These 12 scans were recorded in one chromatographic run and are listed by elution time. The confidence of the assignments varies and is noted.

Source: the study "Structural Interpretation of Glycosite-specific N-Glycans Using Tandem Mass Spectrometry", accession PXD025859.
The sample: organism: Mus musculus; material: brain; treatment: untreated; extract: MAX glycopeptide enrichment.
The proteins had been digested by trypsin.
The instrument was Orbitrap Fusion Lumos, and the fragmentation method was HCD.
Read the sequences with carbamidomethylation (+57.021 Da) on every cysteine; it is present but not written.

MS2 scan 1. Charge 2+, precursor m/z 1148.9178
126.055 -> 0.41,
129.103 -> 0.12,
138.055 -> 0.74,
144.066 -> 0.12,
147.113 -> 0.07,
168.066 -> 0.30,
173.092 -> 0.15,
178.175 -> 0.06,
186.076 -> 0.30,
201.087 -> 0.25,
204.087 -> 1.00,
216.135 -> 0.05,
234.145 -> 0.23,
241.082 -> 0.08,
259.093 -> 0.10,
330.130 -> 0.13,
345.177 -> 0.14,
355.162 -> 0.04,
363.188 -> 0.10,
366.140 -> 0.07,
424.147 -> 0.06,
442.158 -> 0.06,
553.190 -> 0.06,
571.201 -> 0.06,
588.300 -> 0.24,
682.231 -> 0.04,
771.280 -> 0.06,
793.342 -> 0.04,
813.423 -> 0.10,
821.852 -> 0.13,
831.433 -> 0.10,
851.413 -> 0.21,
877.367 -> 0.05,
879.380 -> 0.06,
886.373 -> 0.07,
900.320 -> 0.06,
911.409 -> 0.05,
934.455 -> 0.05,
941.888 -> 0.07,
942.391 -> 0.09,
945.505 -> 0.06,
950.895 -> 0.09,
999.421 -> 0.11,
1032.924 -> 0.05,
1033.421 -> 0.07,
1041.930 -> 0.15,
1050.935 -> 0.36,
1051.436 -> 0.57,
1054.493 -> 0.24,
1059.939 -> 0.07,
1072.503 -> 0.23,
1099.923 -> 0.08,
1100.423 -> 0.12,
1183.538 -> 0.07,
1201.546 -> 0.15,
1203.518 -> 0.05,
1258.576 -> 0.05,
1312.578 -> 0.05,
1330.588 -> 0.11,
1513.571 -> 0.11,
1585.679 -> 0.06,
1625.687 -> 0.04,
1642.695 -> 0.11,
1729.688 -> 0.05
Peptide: AEEEGGS[Phospho]EEEGSDRS[Phospho]PQESK (80%) / AEEEGGS[Phospho]EEEGS[Phospho]DRSPQESK (15%)
Same sequence; the site is what is uncertain.
Ion assignments (first sequence): 147.113 is y1; 234.145 is y2; 363.188 is y3; 588.300 is y5; 201.087 is b2; 330.130 is b3; 129.103 is y1-H2O; 216.135 is y2-H2O; 345.177 is y3-H2O; 813.423 is y7-H3PO4; 1072.503 is y10-H3PO4; 1201.546 is y11-H3PO4; 1330.588 is y12-H3PO4; 771.280 is b8-H3PO4; 900.320 is b9-H3PO4; 173.092 is a2; 1099.923 is prec-H3PO4(2+); 355.162 is internal PQE; 1100.423 is prec-H3PO4(2+) 13C

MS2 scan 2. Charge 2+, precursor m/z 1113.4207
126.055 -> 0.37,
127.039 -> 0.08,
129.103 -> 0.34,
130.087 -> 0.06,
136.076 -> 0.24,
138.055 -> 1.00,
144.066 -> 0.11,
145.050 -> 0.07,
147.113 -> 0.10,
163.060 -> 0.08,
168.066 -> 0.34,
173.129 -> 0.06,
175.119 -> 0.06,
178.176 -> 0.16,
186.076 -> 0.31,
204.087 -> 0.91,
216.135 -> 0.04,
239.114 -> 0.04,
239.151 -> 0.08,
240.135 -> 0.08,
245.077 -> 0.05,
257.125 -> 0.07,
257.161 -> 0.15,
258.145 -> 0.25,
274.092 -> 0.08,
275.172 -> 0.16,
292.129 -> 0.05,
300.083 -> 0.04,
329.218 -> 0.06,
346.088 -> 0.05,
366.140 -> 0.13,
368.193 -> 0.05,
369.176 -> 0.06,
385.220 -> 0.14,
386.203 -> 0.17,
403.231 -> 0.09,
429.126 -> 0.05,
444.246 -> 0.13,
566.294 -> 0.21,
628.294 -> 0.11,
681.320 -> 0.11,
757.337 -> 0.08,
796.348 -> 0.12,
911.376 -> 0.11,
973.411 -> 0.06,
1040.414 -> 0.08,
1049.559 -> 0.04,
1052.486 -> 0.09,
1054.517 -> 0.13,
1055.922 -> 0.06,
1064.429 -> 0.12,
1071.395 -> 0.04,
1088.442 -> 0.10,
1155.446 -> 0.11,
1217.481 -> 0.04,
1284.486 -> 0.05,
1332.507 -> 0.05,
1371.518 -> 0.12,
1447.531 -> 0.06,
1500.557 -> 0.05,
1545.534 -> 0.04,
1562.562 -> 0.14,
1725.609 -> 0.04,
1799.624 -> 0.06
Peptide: KSLDS[Phospho]DESEDEDDDYQQK (95%)
Explained intensity: 44% | Cleavages seen: 15 of 17 | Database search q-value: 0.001
Ion assignments: 147.113 is y1; 275.172 is y2; 403.231 is y3; 566.294 is y4; 681.320 is y5; 796.348 is y6; 911.376 is y7; 1040.414 is y8; 1155.446 is y9; 1284.486 is y10; 1371.518 is y11; 1500.557 is y12; 216.135 is b2; 329.218 is b3; 444.246 is b4; 1071.395 is b9; 129.103 is y1-H2O; 130.087 is y1-NH3; 257.161 is y2-H2O; 258.145 is y2-NH3; 385.220 is y3-H2O; 386.203 is y3-NH3; 1799.624 is y15-H3PO4; 628.294 is b6-H3PO4; 757.337 is b7-H3PO4; 973.411 is b9-H3PO4; 1088.442 is b10-H3PO4; 1217.481 is b11-H3PO4; 1332.507 is b12-H3PO4; 1447.531 is b13-H3PO4; 1562.562 is b14-H3PO4; 1064.429 is prec-H3PO4(2+); 346.088 is internal DDD; 136.076 is imm(Y)

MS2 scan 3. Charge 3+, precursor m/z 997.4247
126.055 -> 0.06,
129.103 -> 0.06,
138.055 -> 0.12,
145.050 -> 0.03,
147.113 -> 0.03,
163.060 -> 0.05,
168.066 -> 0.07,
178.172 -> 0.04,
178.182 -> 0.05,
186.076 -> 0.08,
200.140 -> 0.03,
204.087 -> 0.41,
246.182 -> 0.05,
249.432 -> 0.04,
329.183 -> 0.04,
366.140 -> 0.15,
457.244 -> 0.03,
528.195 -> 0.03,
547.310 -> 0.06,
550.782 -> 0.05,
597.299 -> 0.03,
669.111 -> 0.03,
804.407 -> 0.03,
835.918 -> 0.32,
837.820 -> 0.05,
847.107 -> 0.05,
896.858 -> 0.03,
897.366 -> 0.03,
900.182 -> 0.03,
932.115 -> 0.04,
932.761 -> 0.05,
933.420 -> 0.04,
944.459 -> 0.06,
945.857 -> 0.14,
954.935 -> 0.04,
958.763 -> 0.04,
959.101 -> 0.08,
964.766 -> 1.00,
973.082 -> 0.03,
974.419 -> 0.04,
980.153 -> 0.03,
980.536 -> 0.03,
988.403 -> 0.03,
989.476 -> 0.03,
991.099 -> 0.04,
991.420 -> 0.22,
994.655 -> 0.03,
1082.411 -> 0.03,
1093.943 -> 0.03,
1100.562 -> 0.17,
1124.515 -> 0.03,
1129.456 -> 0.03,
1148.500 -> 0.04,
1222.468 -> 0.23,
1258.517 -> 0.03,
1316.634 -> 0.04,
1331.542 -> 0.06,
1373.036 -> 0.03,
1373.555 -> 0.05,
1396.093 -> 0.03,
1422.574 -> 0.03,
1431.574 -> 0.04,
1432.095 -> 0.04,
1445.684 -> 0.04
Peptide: KAEGAGT[Phospho]EEEGT[Phospho]PKESEPQAAADATEVK (95%)
Explained intensity: 61% | Cleavages seen: 15 of 27 | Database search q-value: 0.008
Ion assignments: 147.113 is y1; 246.182 is y2; 547.310 is y5; 804.407 is y8; 1100.562 is y11; 550.782 is y11(2+); 1316.634 is y13; 1445.684 is y14; 835.918 is y16(2+); 954.935 is y18(2+); 1148.500 is y21(2+); 1331.542 is y25(2+); 1431.574 is y27(2+); 200.140 is b2; 329.183 is b3; 457.244 is b5; 1082.411 is b10; 837.820 is b15(2+); 945.857 is b17(2+); 1093.943 is b20(2+); 1129.456 is b21(2+); 1222.468 is b23(2+); 1373.036 is b26(2+); 1422.574 is b27(2+); 129.103 is y1-H2O; 1258.517 is y23-H2O(2+); 597.299 is b7-H3PO4; 896.858 is b17-H3PO4(2+); 964.766 is prec-H3PO4(3+); 991.420 is prec-H2O(3+); 897.366 is b17-H3PO4(2+) 13C

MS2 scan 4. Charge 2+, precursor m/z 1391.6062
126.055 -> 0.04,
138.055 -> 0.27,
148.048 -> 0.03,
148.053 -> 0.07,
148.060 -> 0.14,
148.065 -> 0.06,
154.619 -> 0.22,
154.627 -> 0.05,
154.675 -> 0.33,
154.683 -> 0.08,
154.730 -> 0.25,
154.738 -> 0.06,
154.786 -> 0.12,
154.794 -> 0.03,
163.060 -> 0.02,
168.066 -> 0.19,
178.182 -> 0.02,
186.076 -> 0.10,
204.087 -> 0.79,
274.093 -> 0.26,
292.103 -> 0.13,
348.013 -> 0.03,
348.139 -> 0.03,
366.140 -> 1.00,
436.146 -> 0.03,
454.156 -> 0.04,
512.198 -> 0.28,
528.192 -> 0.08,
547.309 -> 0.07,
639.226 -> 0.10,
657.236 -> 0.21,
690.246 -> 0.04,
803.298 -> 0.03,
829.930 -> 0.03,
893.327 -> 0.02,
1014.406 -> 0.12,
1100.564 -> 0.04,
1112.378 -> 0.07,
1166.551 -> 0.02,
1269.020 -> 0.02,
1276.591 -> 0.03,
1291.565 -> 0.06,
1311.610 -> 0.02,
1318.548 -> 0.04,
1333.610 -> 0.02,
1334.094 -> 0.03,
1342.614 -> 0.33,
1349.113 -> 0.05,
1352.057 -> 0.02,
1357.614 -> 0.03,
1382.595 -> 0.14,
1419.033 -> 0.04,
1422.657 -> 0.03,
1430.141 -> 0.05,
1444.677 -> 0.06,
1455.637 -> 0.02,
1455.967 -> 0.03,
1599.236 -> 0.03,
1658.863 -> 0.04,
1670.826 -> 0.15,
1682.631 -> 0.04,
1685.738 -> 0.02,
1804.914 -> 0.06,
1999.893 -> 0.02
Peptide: AEGAGTEEEGT[Phospho]PKESEPQAAADATEVK (60%) / AEGAGT[Phospho]EEEGTPKESEPQAAADATEVK (10%)
Same sequence; the site is what is uncertain.
Ion assignments (first sequence): 547.309 is y5; 1100.564 is y11; 1670.826 is y16; 1291.565 is y25(2+); 1112.378 is b11; 1682.631 is b16; 1269.020 is b25(2+); 1318.548 is b26(2+); 1014.406 is b11-H3PO4; 1455.637 is b15-H3PO4; 1342.614 is prec-H3PO4(2+); 1382.595 is prec-H2O(2+)

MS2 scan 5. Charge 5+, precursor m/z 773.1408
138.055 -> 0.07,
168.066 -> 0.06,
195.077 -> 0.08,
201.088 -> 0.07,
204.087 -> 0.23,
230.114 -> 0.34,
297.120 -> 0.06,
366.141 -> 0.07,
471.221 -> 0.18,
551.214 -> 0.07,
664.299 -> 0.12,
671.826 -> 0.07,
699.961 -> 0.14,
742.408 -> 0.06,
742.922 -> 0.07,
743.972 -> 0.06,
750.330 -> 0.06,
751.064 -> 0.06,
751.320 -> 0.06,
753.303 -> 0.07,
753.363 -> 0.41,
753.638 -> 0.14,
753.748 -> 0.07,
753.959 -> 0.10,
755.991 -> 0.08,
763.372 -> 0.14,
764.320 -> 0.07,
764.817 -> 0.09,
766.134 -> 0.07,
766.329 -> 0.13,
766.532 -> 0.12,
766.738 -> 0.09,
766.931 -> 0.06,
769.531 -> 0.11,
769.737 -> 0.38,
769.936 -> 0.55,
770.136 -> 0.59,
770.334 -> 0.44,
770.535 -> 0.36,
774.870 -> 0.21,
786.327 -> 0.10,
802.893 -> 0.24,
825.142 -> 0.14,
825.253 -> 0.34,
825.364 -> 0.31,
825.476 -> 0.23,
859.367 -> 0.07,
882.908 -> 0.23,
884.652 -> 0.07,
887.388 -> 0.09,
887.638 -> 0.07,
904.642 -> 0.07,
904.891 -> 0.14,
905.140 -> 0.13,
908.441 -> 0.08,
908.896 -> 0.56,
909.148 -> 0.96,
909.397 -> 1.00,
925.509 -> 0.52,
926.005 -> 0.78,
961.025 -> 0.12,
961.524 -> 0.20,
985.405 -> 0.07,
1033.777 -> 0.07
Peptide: TQSIY[Phospho]DDKNHRESNSNQCVYAAHNSVVIDECK (55%) / TQS[Phospho]IYDDKNHRESNSNQCVYAAHNSVVIDECK (20%) / T[Phospho]QSIYDDKNHRESNSNQCVYAAHNSVVIDECK (10%)
Same sequence; the site is what is uncertain.
Ion assignments (first sequence): 551.214 is y4; 664.299 is y5; 763.372 is y6; 671.826 is y12(2+); 753.363 is y13(2+); 802.893 is y14(2+); 882.908 is y15(2+); 230.114 is b2; 985.405 is b16(2+); 699.961 is b17(3+); 753.303 is b18(3+); 786.327 is b19(3+); 1033.777 is b26(3+); 769.531 is prec-H2O(5+); 769.737 is prec-NH3(5+); 753.638 is b18(3+) 13C; 769.936 is prec-NH3(5+) 13C; 770.136 is prec-NH3(5+) 13C2; 770.334 is prec-NH3(5+) 13C3

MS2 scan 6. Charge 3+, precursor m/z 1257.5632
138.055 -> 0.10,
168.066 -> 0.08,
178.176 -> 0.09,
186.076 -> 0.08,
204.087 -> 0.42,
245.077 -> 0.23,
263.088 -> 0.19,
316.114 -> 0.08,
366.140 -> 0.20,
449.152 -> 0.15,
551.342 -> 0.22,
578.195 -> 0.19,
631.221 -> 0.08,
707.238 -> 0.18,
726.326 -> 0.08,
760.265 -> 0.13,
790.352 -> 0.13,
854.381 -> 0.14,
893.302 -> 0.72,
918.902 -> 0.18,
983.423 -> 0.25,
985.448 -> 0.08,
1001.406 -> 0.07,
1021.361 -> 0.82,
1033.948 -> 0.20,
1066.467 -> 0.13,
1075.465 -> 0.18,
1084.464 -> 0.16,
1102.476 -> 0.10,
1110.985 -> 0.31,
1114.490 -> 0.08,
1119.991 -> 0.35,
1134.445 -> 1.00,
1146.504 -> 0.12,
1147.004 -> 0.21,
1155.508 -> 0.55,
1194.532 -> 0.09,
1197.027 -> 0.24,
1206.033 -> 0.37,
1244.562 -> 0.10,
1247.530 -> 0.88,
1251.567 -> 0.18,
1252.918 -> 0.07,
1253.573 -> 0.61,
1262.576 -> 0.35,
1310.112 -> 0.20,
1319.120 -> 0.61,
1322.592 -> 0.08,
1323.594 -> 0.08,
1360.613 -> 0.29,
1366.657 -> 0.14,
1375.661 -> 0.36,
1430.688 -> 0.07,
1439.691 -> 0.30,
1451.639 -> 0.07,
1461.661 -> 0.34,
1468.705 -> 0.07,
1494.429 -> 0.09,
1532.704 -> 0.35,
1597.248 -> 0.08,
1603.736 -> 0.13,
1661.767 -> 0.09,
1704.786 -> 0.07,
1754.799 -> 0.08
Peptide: AACEQLHQQQQQ[Deamidated]QQEETTAATLLLQGEEEGEED (70%) / AACEQLHQQQQ[Deamidated]QQQEETTAATLLLQGEEEGEED (25%)
Same sequence; the site is what is uncertain.
Ion assignments (first sequence): 263.088 is y2; 449.152 is y4; 578.195 is y5; 707.238 is y6; 893.302 is y8; 1021.361 is y9; 1134.445 is y10; 1247.530 is y11; 1360.613 is y12; 1461.661 is y13; 1532.704 is y14; 1603.736 is y15; 1704.786 is y16; 1066.467 is b9; 1194.532 is b10; 1322.592 is b11; 1451.639 is b12; 726.326 is b12(2+); 790.352 is b13(2+); 854.381 is b14(2+); 918.902 is b15(2+); 983.423 is b16(2+); 1033.948 is b17(2+); 1084.464 is b18(2+); 1119.991 is b19(2+); 1155.508 is b20(2+); 1206.033 is b21(2+); 1262.576 is b22(2+); 1319.120 is b23(2+); 1375.661 is b24(2+); 1439.691 is b25(2+); 1597.248 is b28(2+); 1661.767 is b29(2+); 1754.799 is b31(2+); 245.077 is y2-H2O; 1075.465 is b18-H2O(2+); 1110.985 is b19-H2O(2+); 1146.504 is b20-H2O(2+); 1147.004 is b20-NH3(2+); 1197.027 is b21-H2O(2+); 1253.573 is b22-H2O(2+); 1310.112 is b23-H2O(2+); 1366.657 is b24-H2O(2+); 1430.688 is b25-H2O(2+); 1251.567 is prec-H2O(3+); 316.114 is internal GEE; 1323.594 is b11 13C

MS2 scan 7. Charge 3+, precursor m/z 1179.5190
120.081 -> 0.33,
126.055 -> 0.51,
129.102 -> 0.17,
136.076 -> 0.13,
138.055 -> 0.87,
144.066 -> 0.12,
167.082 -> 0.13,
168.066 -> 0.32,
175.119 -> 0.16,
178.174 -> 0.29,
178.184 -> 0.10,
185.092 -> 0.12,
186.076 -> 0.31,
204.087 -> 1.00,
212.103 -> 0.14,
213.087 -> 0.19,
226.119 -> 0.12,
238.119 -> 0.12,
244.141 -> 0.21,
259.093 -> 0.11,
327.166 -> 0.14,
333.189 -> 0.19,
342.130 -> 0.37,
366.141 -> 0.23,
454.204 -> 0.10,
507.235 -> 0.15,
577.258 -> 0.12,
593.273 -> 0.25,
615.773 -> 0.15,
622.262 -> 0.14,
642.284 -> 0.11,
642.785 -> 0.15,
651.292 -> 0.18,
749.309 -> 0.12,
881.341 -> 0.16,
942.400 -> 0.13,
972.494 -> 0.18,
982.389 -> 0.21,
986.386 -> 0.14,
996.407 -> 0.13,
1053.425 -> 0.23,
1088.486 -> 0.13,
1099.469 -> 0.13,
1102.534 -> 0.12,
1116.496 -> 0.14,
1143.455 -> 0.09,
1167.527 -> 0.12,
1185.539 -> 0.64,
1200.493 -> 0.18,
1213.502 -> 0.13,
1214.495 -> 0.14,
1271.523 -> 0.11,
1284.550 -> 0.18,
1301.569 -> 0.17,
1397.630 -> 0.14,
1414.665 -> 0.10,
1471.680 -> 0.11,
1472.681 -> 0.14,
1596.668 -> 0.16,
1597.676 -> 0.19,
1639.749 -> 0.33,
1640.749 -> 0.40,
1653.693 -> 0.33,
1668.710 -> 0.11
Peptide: QTFTGHESDINAICFFPKGN[Deamidated]AFATGSDDATCR (85%)
Explained intensity: 29% | Cleavages seen: 12 of 31
Ion assignments: 175.119 is y1; 507.235 is y4; 622.262 is y5; 881.341 is y8; 982.389 is y9; 1053.425 is y10; 1200.493 is y11; 1271.523 is y12; 1116.496 is b10; 615.773 is b11(2+); 1301.569 is b12; 651.292 is b12(2+); 1414.665 is b13; 212.103 is b2-H2O; 213.087 is b2-NH3; 986.386 is b9-NH3; 1099.469 is b10-NH3; 1213.502 is b11-NH3; 1284.550 is b12-NH3; 642.284 is b12-H2O(2+); 1397.630 is b13-NH3; 120.081 is imm(F); 642.785 is b12-H2O(2+) 13C; 1214.495 is b11-NH3 13C

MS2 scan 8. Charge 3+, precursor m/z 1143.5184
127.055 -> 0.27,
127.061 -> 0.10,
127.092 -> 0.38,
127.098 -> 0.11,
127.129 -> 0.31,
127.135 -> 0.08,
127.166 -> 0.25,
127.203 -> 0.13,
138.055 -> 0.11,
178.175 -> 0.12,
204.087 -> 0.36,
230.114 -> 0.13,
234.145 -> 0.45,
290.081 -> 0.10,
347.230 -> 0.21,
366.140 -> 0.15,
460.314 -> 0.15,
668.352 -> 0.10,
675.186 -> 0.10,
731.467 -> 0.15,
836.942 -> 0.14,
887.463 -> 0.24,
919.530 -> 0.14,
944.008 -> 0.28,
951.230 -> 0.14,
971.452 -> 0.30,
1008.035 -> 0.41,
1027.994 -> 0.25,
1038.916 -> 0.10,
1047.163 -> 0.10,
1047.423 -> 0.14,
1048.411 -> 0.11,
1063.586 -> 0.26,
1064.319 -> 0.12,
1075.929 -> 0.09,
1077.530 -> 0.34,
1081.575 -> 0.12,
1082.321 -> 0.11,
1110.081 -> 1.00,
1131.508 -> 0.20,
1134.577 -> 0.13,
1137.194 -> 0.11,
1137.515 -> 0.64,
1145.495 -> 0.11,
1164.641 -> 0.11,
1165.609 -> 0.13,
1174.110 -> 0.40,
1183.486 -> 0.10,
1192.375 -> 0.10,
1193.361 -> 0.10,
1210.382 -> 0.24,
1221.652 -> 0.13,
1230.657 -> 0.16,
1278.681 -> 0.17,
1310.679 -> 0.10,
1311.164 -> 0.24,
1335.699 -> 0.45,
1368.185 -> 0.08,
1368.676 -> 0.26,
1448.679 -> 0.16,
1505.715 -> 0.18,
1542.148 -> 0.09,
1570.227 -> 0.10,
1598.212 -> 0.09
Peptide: ECEN[Deamidated]CDCLQGFQLTHSLGGGTGSGMGTLLISK (55%)
Ion assignments: 234.145 is y2; 347.230 is y3; 460.314 is y4; 731.467 is y7; 919.530 is y9; 1063.586 is y11; 1164.641 is y12; 1221.652 is y13; 1278.681 is y14; 1335.699 is y15; 668.352 is y15(2+); 836.942 is y18(2+); 887.463 is y19(2+); 944.008 is y20(2+); 1008.035 is y21(2+); 1081.575 is y22(2+); 1110.081 is y23(2+); 1174.110 is y24(2+); 1230.657 is y25(2+); 1310.679 is y26(2+); 1368.185 is y27(2+); 1505.715 is y29(2+); 1570.227 is y30(2+); 1047.163 is y30(3+); 290.081 is b2; 1082.321 is b8; 1210.382 is b9; 1047.423 is b17(2+); 1075.929 is b18(2+); 1183.486 is b21(2+); 1598.212 is b30(2+); 1165.609 is y24-NH3(2+); 951.230 is b7-H2O; 1064.319 is b8-H2O; 1192.375 is b9-H2O; 1193.361 is b9-NH3; 1038.916 is b17-NH3(2+); 1137.515 is prec-H2O(3+); 1368.676 is y27(2+) 13C

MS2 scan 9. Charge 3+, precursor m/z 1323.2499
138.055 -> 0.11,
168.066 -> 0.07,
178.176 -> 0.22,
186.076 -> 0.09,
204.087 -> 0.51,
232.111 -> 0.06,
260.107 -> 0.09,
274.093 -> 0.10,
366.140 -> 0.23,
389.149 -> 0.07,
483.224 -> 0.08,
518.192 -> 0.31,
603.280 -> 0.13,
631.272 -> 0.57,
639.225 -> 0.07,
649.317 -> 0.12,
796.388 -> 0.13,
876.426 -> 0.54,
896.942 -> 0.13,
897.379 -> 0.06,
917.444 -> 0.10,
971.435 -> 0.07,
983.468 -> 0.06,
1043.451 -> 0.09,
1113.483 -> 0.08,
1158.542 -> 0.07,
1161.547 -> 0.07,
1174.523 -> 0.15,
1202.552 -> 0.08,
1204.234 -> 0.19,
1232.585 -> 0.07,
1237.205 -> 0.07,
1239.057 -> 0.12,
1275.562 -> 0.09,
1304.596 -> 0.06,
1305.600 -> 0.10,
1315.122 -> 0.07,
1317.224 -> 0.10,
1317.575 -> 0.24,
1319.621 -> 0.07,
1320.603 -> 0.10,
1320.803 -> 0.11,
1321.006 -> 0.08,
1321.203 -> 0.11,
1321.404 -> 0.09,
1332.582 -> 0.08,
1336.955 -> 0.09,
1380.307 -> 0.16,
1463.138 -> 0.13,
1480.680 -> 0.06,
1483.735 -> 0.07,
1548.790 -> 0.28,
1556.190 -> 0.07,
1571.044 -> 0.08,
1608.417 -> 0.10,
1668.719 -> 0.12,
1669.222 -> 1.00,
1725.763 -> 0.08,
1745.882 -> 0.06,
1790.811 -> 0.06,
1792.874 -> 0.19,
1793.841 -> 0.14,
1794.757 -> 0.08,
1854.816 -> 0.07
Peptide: CVEELPEWNFDGSSTFQSEGSN[Deamidated]SDMYLHPVAMFR (60%)
Ion assignments: 1668.719 is y14; 1725.763 is y15; 1854.816 is y16; 971.435 is y17(2+); 1332.582 is y24(2+); 1463.138 is y26(2+); 1556.190 is y27(2+); 1669.222 is y29(2+); 260.107 is b2; 389.149 is b3; 518.192 is b4; 631.272 is b5; 1043.451 is b8; 232.111 is a2; 603.280 is a5; 1317.224 is prec-H2O(3+); 1317.575 is prec-NH3(3+)

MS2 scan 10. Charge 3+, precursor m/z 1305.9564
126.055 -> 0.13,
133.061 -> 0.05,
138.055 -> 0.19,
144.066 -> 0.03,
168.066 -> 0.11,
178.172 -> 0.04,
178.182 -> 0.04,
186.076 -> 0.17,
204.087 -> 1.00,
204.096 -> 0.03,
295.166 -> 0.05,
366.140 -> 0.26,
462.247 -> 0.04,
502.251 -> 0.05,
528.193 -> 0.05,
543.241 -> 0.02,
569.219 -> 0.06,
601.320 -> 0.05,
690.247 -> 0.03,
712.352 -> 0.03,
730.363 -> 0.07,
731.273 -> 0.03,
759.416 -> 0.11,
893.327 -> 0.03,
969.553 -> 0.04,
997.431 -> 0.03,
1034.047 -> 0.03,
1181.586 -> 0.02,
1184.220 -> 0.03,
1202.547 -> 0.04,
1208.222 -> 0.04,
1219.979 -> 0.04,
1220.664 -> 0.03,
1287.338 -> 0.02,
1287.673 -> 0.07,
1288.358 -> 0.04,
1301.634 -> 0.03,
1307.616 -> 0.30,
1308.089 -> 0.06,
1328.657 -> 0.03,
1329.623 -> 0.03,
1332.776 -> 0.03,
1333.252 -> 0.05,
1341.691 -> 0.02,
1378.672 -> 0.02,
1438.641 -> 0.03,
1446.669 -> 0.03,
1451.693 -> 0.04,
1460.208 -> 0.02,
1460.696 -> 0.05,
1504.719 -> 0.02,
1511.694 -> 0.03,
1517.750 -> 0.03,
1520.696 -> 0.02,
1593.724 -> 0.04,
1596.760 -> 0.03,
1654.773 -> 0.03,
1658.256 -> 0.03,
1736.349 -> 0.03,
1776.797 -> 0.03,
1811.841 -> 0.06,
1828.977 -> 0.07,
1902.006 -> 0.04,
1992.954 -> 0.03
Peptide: VSDTVVEPYNATLSIHQLVENTDETYCIDNEALY (60%)
Ion assignments: 295.166 is y2; 997.431 is y8; 1593.724 is y27(2+); 1658.256 is y28(2+); 502.251 is b5; 601.320 is b6; 730.363 is b7; 1034.047 is b19(2+); 1378.672 is b25(2+); 1460.208 is b26(2+); 1596.760 is b28(2+); 712.352 is b7-H2O; 1451.693 is b26-NH3(2+)

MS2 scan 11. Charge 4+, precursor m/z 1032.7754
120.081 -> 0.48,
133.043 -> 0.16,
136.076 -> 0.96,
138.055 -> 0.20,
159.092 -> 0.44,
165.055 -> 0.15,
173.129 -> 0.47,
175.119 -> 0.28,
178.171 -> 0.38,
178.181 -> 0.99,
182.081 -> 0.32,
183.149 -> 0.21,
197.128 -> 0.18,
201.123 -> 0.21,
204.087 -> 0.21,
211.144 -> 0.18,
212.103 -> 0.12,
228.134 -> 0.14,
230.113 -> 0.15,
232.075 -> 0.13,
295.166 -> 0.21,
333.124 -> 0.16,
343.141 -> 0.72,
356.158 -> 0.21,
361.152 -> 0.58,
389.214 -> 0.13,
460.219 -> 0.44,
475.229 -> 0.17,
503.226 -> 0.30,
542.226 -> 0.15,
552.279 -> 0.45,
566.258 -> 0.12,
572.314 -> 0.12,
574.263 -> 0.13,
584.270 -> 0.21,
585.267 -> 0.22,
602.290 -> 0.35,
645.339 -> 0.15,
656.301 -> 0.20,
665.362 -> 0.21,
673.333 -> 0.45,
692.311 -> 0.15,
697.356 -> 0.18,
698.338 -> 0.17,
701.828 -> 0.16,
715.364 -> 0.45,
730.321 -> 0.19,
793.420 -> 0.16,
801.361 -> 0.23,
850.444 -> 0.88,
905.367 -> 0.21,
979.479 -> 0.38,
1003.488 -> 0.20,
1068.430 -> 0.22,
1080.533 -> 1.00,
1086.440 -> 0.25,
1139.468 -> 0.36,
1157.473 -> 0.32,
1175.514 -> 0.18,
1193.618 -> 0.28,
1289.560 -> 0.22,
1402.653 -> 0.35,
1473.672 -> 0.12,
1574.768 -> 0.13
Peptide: N[Deamidated]GSITQIPILTM[Oxidation]PNDDITHPIPDLTGYITEGQIYVDR (80%)
Ion assignments: 175.119 is y1; 389.214 is y3; 552.279 is y4; 665.362 is y5; 793.420 is y6; 850.444 is y7; 979.479 is y8; 1080.533 is y9; 1193.618 is y10; 715.364 is b7; 584.270 is b6-H2O; 697.356 is b7-H2O; 698.338 is b7-NH3; 572.314 is internal PILTM[Oxidation]; 136.076 is imm(Y)

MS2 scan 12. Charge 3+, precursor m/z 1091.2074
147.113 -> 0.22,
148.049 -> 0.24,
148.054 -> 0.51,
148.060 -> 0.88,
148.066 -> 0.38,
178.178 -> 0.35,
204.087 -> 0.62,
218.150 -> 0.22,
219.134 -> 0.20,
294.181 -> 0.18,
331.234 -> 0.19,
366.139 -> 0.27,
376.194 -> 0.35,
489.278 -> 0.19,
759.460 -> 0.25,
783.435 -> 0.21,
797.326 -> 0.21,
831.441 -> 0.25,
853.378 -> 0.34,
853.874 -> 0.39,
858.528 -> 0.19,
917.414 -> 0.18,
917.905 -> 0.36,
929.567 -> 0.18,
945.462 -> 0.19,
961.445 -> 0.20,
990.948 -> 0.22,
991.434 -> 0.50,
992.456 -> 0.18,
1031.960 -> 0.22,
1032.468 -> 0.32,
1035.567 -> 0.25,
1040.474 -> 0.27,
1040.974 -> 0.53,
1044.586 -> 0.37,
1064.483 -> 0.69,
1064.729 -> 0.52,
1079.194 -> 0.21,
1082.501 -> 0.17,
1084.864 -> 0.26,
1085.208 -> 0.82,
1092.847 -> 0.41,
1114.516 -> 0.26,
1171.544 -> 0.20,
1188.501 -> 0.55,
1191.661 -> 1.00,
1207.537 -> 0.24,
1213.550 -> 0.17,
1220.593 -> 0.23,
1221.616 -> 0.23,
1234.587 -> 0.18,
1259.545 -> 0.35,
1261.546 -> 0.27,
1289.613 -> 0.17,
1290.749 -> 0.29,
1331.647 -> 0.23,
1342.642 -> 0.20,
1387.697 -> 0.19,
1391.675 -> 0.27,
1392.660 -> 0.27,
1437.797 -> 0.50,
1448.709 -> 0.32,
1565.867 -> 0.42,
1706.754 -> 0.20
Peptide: EVYSHVTCATDTN[Deamidated]NIQFVFDAVTDVIIAK (55%) / EVYSHVTCATDTNN[Deamidated]IQFVFDAVTDVIIAK (20%)
Same sequence; the site is what is uncertain.
Ion assignments (first sequence): 147.113 is y1; 218.150 is y2; 331.234 is y3; 759.460 is y7; 858.528 is y8; 929.567 is y9; 1044.586 is y10; 1191.661 is y11; 1290.749 is y12; 1437.797 is y13; 1565.867 is y14; 783.435 is y14(2+); 797.326 is b14(2+); 1706.754 is b15; 853.874 is b15(2+); 917.905 is b16(2+); 991.434 is b17(2+); 1040.974 is b18(2+); 1114.516 is b19(2+); 1207.537 is b21(2+); 1031.960 is b18-H2O(2+); 1032.468 is b18-NH3(2+); 1085.208 is prec-H2O(3+)